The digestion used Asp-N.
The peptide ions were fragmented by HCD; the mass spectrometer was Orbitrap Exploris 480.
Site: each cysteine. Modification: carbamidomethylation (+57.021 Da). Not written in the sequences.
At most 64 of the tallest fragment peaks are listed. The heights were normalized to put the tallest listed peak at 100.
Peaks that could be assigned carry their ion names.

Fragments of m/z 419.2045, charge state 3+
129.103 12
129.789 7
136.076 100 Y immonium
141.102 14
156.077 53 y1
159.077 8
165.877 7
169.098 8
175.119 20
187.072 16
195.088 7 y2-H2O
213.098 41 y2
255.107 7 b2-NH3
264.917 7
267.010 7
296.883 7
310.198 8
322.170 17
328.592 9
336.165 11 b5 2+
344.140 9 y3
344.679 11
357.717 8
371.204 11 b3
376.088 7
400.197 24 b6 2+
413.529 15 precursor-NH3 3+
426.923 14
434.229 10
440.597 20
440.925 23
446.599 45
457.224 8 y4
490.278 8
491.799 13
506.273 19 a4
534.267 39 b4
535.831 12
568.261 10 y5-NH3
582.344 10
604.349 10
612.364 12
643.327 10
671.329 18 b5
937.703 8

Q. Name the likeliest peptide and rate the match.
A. DRVYHQLMGH (prob. 99%)